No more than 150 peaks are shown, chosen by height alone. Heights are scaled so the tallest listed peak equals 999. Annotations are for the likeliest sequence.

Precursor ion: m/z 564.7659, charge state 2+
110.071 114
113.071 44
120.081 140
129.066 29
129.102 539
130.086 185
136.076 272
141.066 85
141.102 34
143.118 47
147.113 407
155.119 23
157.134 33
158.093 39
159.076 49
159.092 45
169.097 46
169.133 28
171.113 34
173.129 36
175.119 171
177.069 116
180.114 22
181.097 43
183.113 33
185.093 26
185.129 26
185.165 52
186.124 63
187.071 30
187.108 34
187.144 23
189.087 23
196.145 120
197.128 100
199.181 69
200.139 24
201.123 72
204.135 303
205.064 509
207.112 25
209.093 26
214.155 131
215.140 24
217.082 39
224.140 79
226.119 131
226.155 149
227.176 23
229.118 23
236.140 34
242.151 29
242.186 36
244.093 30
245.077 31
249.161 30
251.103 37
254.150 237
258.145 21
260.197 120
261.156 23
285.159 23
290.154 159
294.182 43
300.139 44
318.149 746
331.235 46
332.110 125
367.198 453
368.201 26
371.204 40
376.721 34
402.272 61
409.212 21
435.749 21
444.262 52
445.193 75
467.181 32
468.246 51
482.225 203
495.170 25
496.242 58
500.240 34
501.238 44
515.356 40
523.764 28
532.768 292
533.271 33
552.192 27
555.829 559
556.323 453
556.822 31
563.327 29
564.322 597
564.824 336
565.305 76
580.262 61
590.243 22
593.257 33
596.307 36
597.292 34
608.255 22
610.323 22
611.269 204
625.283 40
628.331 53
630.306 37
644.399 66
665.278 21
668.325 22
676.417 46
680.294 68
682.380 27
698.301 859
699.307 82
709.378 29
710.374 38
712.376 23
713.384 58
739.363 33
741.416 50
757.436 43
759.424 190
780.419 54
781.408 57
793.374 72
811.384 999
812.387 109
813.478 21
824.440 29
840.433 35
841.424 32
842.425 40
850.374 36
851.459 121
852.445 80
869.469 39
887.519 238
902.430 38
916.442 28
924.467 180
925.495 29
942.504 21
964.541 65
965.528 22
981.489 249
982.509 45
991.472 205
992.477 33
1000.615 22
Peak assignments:
147.113  y1 +K
204.135  y2 +G
367.198  y3 +Y
482.225  y4 +D
611.269  y5 +E
698.301  y6 +S
811.384  y7 +L
924.467  y8 +L
981.489  y9 +G
205.064  b2 +M(ox)G
318.149  b3 +L
129.102  y1-H2O
130.086  y1-NH3
186.124  y2-H2O
187.108  y2-NH3
593.257  y5-H2O
680.294  y6-H2O
793.374  y7-H2O
141.066  b2-CH4SO
254.150  b3-CH4SO
300.139  b3-H2O
177.069  a2
290.154  a3
532.768  parent-CH4SO^2
143.118  internal GL-CO
171.113  internal GL
173.129  internal LS-CO
183.113  internal LS-H2O
189.087  internal SE-CO
199.181  internal LL-CO
201.123  internal LS
217.082  internal SE
227.176  internal LL
245.077  internal ED
332.110  internal SED
445.193  internal LSED
495.170  internal SEDY
136.076  imm(Y)
368.201  y3 iso1
533.271  parent-CH4SO^2 iso1
699.307  y6 iso1
812.387  y7 iso1
Peptide call: M(ox)GLLSEDYGK, secure
Modified residues: oxidation on M1; Elemental formula: C48H77N11O18S; Theoretical neutral mass: 1127.5169 Da; Precursor mass error: +0.3 ppm; Explained intensity: 53%; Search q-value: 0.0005

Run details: Cleavage enzyme: trypsin. Instrument for these spectra: Orbitrap Fusion Lumos.